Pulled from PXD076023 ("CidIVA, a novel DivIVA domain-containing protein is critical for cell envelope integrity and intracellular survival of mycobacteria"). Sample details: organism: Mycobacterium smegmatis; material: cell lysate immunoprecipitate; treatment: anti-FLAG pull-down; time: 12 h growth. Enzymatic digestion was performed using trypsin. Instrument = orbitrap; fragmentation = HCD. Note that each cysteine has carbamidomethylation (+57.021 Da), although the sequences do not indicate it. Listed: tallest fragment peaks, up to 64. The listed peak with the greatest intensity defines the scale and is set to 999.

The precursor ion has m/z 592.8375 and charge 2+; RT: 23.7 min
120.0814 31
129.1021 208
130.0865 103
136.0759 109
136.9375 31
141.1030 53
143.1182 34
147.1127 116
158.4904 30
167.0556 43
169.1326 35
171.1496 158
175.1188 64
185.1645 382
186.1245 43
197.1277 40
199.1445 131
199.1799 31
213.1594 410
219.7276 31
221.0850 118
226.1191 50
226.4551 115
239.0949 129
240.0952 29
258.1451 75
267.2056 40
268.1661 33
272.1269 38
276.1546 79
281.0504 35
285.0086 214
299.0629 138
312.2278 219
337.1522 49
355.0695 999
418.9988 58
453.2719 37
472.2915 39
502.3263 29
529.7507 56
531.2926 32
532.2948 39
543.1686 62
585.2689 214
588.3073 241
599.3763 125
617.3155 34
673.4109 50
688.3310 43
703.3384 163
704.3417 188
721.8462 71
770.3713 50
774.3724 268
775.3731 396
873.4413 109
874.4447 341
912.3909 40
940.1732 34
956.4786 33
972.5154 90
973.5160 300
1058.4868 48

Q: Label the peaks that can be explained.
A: y1+ = 175.1188; a2+ = 185.1645; b2+ = 213.1594; internal GPA = 226.1191; b3+ = 312.2278; y5+ = 531.2926; y6+ = 588.3073; y7+ = 703.3384; y8+ = 774.3724; y9+ = 873.4413; y10+ = 972.5154

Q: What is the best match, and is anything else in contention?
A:
- LVVVADGPATSR, almost certain

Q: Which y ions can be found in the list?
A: y1, y5, y6, y7, y8, y9 and y10.

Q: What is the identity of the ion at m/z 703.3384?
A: The peak at m/z 703.3384 belongs to y7+, i.e. the last 7 residues (DGPATSR), charge 1+.

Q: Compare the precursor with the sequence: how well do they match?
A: Taking 592.8353 as the calculated m/z, the error equals +3.7 ppm.